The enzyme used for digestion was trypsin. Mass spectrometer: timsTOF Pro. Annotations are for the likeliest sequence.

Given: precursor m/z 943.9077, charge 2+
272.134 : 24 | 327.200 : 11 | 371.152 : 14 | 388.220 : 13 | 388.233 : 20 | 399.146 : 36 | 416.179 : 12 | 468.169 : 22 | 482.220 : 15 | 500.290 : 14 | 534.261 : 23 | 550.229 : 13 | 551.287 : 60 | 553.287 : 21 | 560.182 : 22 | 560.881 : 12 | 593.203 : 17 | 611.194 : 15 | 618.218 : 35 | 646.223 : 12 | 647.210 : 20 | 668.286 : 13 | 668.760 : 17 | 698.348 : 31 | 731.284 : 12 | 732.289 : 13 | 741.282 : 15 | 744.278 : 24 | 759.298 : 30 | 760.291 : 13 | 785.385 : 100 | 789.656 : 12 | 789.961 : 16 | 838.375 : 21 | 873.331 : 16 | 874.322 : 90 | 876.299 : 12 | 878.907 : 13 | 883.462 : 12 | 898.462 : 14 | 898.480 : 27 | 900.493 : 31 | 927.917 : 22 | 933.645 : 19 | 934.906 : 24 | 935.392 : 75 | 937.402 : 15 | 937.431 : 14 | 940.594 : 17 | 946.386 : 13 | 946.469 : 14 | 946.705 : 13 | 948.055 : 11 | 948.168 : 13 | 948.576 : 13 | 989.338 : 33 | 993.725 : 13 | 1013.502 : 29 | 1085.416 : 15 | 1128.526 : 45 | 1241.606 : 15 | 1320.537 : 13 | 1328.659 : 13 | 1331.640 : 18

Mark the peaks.
388.233 = y3+ +VNR; 551.287 = y4+ +Y; 785.385 = y6+ +SF; 898.480 = y7+ +L; 1013.502 = y8+ +D; 1128.526 = y9+ +D; 1241.606 = y10+ +I; 1328.659 = y11+ +S; 399.146 = b4+; 646.223 = b6+ +C(cam)S; 759.298 = b7+ +I; 874.322 = b8+ +D; 989.338 = b9+ +D; 272.134 = y2-NH3+; 534.261 = y4-NH3+; 741.282 = b7-H2O+; 618.218 = a6+; 934.906 = precursor-H2O++; 935.392 = precursor-NH3++

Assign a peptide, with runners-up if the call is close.
PDGEC(cam)SIDDLSFYVNR
Confidence: almost certain

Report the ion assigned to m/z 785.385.
m/z 785.385 is identified as y6+, representing the last 6 residues (SFYVNR), charge 1+.

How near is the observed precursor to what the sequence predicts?
-7.6 ppm, based on a calculated m/z of 943.9149.

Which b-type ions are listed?
b4, b6, b7, b8 and b9.